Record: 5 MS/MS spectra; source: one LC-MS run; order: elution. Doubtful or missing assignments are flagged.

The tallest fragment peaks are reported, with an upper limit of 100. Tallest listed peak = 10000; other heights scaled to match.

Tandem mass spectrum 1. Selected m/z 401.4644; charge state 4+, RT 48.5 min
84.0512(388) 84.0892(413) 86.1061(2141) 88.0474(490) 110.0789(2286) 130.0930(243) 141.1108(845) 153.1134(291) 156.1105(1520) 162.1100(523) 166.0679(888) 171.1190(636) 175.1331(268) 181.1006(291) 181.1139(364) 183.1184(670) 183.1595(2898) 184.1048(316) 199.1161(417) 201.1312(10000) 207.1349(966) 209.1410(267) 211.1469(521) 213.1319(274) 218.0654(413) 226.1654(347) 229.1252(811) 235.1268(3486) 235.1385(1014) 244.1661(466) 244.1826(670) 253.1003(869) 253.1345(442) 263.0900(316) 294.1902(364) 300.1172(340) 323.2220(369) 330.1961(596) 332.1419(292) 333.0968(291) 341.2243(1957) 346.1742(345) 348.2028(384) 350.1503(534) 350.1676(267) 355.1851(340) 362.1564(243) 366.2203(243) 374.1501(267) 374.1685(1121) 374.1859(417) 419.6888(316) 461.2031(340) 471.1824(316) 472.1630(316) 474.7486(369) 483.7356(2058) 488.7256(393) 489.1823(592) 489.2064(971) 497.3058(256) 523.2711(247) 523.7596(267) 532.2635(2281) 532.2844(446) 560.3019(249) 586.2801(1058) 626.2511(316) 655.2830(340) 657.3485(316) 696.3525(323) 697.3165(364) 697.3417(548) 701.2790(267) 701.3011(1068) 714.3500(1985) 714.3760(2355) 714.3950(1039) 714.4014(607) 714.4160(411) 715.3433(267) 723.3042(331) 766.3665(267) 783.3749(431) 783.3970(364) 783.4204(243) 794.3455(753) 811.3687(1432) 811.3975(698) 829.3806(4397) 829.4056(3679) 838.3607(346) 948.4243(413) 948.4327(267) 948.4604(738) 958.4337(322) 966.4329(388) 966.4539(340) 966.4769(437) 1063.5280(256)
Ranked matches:
1. DITPLPHN[+0.9840]GC[+57.0215]RPPK (fair)
Matched peaks: [(171.1190, "y3^2"), (201.1312, "a2"), (229.1252, "b2"), (244.1661, "y2"), (341.2243, "y3"), (348.2028, "int. LPH"), (350.1503, "int. PHN[+0.9840]"), (355.1851, "y9^3"), (374.1685, "int. GC[+57.0215]R"), (483.7356, "y8^2"), (497.3058, "y4"), (523.7596, "y9-17^2"), (532.2635, "y9^2"), (657.3485, "y5"), (697.3417, "y6-17"), (714.3760, "y6"), (723.3042, "int. PHN[+0.9840]GC[+57.0215]R"), (829.4056, "y7"), (966.4539, "y8"), (1063.5280, "y9")]

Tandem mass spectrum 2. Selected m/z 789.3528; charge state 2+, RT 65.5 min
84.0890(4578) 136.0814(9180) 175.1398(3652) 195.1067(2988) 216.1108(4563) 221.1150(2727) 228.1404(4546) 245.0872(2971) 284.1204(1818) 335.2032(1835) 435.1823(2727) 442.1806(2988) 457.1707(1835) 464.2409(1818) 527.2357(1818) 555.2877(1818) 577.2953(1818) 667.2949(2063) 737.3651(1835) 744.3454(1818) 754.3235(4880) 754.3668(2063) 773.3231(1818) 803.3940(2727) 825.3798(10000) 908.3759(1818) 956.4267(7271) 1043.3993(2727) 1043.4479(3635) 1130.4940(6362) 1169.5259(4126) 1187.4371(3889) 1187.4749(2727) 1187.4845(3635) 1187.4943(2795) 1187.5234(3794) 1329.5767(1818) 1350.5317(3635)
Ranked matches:
1. VGAYGSSMASQYNSR (firm)
Stretches of unproven order: V1-A3, Q11-R15
Matched peaks: [(228.1404, "b3"), (667.2949, "y5"), (754.3668, "y6"), (825.3798, "y7"), (956.4267, "y8"), (1043.4479, "y9"), (1130.4940, "y10"), (1169.5259, "y11-18"), (1187.5234, "y11"), (1350.5317, "y12")]

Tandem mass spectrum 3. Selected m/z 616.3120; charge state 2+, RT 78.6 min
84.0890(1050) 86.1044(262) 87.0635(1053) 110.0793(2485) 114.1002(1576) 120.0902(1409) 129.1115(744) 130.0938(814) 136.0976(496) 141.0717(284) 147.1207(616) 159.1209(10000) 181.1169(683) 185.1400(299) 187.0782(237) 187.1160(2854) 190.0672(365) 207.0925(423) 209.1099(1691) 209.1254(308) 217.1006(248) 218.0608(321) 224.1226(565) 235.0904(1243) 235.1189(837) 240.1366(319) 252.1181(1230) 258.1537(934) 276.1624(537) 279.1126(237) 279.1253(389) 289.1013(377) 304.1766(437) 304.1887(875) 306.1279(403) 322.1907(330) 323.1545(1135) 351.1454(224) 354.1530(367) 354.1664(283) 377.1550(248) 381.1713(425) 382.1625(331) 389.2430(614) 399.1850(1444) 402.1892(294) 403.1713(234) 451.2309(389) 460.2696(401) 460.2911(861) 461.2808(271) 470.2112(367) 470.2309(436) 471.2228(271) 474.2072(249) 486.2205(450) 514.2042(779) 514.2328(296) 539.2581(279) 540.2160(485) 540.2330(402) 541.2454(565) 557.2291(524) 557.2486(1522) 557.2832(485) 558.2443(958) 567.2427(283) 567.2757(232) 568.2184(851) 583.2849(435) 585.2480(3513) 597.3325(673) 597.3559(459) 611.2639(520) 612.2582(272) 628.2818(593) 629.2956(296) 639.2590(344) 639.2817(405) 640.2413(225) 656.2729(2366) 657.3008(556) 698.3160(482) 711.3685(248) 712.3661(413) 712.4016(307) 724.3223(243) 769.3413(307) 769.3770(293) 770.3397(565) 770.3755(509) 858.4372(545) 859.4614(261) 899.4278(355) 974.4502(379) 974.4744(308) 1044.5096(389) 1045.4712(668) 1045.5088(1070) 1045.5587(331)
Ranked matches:
1. SVADFN[+0.9840]HALEK (fair)
2. SVADFNHALEK with an M+1 precursor (speculative)
Matched peaks under the best match: [(187.1160, "b2"), (240.1366, "b3-18"), (258.1537, "b3"), (276.1624, "y2"), (389.2430, "y3"), (460.2696, "y4"), (470.2112, "b9-17^2"), (514.2328, "y9-18^2"), (597.3325, "y5"), (712.3661, "y6"), (859.4614, "y7"), (974.4502, "y8"), (1045.5088, "y9")]

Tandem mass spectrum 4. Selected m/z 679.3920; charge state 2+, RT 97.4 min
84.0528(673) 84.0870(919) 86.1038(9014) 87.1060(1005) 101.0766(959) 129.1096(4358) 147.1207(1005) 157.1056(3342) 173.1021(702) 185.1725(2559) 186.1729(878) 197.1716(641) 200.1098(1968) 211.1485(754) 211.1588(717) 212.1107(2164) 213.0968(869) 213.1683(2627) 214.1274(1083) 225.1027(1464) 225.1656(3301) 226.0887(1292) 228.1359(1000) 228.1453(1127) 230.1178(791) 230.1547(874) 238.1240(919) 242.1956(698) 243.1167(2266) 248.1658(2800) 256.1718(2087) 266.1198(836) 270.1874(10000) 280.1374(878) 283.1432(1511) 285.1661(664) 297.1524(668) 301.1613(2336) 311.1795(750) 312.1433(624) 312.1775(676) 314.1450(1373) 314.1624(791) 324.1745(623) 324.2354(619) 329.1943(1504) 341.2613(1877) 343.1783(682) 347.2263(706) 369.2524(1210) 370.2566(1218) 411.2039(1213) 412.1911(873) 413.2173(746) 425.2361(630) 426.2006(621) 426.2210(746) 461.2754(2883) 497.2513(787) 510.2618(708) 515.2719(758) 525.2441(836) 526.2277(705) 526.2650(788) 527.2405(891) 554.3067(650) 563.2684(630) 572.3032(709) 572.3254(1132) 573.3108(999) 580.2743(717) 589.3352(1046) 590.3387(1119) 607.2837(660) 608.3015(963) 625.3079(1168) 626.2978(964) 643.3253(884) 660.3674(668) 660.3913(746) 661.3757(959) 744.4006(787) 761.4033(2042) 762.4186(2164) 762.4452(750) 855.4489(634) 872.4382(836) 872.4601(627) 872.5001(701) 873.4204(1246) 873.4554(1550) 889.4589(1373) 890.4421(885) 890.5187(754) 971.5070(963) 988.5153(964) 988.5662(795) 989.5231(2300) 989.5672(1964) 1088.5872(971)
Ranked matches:
1. GVLVVQ[+0.9840]TAQNVTK (tentative)
2. GVLVVQTAQ[+0.9840]NVTK (speculative)
3. GVLVVQTAQNVTK with an M+1 precursor (speculative)
Organism: Helicobacter pylori
Matched peaks under the best match: [(230.1547, "y2-18"), (242.1956, "a3"), (248.1658, "y2"), (270.1874, "b3"), (314.1450, "int. AQN"), (347.2263, "y3"), (369.2524, "b4"), (413.2173, "int. AQNV"), (461.2754, "y4"), (572.3032, "y5-17"), (589.3352, "y5"), (643.3253, "y6-17"), (660.3674, "y6"), (744.4006, "y7-17"), (761.4033, "y7"), (872.4382, "y8-18"), (873.4204, "y8-17"), (890.4421, "y8"), (971.5070, "y9-18"), (989.5231, "y9"), (1088.5872, "y10")]

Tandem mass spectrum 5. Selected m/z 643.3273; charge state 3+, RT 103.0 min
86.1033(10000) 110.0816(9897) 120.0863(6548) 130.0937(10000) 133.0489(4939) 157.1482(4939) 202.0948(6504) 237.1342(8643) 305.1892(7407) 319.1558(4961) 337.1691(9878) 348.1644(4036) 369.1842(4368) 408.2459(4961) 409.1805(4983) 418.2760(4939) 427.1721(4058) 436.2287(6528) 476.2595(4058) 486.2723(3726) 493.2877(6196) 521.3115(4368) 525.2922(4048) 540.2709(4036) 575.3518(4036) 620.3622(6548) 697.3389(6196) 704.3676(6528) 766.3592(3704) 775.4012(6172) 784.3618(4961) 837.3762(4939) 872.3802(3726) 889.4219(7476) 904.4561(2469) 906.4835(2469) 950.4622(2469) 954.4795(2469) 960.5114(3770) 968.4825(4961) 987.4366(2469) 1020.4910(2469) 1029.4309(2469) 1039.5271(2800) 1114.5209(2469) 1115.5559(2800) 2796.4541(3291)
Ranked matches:
1. ALAQHVFNSANAGNDLSAK (good)
Stretches of unproven order: A1-V6, F7-S9, G13-D15, S17-K19
Matched peaks: [(305.1892, "y3"), (337.1691, "int. AQH"), (418.2760, "y4"), (436.2287, "y9-18^2"), (476.2595, "b9-17^2"), (620.3622, "b6"), (704.3676, "y7"), (775.4012, "y8"), (872.3802, "y9-17"), (889.4219, "y9"), (950.4622, "b9-18"), (960.5114, "y10"), (968.4825, "b9"), (1039.5271, "b10")]

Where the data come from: Proteins were digested with trypsin.